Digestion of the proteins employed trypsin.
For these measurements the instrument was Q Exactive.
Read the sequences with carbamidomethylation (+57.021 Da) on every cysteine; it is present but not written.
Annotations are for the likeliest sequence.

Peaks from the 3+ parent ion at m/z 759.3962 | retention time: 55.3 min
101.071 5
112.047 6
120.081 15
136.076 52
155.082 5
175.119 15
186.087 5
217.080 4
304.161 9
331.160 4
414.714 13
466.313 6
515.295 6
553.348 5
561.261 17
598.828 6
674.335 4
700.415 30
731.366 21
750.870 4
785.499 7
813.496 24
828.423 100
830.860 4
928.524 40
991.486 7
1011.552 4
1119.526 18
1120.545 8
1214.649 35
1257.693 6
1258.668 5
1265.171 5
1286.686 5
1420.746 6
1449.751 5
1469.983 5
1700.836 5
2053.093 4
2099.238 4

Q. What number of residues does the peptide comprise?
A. 21 amino acid residues.

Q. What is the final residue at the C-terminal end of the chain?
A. It is arginine (R).

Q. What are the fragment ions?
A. immonium Q = 101.071 | immonium F = 120.081 | immonium Y = 136.076 | int(PG) = 155.082 | y1 = 175.119 | int(QG) = 186.087 | int(DT) = 217.080 | y2 = 304.161 | y8^2+ = 414.714 | b4 = 466.313 | b9^2+ = 515.295 | b5 = 553.348 | y5 = 561.261 | b11-18^2+ = 598.828 | b6 = 700.415 | y7 = 731.366 | a7 = 785.499 | b7 = 813.496 | y8 = 828.423 | b8 = 928.524 | y9 = 991.486 | b9-18 = 1011.552 | y11 = 1119.526 | b11 = 1214.649

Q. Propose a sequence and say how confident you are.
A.
#1 RPIVSFIDTQGAYPGLGAEER (firm)

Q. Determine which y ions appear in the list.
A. y1, y2, y5, y7, y8, y9 and y11.

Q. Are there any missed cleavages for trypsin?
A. Zero missed sites.

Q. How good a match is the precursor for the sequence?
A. The mass error is +3.1 ppm, as the calculated m/z is 759.3938.

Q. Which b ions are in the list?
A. b4, b5, b6, b7, b8, b9 and b11.